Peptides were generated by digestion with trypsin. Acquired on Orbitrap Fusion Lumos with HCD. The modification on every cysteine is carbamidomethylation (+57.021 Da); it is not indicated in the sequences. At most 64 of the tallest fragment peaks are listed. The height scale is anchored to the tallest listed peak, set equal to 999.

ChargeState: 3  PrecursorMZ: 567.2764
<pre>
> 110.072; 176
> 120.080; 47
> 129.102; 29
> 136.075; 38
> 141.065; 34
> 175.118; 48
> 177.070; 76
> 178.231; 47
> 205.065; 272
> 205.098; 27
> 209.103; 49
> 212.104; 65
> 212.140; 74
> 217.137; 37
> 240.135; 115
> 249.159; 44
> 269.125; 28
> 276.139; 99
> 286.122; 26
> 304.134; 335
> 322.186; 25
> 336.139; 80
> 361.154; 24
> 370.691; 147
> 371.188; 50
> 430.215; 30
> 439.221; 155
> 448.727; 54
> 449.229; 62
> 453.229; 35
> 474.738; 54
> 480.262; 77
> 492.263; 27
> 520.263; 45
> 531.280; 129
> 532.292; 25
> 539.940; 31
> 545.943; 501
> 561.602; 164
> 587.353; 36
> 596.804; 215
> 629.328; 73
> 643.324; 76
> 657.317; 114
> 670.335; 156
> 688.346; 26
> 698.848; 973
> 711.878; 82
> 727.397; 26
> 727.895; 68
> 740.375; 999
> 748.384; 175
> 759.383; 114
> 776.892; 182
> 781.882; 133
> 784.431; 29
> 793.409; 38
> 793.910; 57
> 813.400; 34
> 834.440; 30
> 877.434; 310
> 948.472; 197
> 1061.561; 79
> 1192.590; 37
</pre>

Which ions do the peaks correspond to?
y1 +R (175.118), y4 +GFT (480.262), y5 +Y (643.324), y6 +P (740.375), y6^2+ (370.691), y7 +H (877.434), y7^2+ (439.221), y8 +A (948.472), y8^2+ (474.738), y9 +L (1061.561), y9^2+ (531.280), y10 +M (1192.590), y10^2+ (596.804), y11^2+ +F (670.335), y12^2+ +G (698.848), y13^2+ +V (748.384), y14^2+ +G (776.892), b2 +M(+15.99)G (205.065), b3 +V (304.134), b4 +G (361.154), y7-18^2+ (430.215), b2-64 (141.065), b3-64 (240.135), b3-18 (286.122), b7-64 (688.346), b8-64 (759.383), a2 (177.070), a3 (276.139), precursor-64^3+ (545.943), precursor-17^3+ (561.602), internal GF (205.098), internal AH (209.103), internal LAH (322.186), internal GFM (336.139), internal MLAH (453.229), immonium H (110.072), immonium F (120.080), immonium Y (136.075)

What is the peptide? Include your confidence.
#1 M(+15.99)GVGFMLAHPYGFTR (confident, 99%)

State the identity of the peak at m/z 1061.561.
The peak at m/z 1061.561 is y9: the last 9 residues (LAHPYGFTR), charge 1+.

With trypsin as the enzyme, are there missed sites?
Missed sites: 0.

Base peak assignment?
You are looking at y6 at m/z 740.375, which corresponds to the last 6 residues (PYGFTR), charge 1+.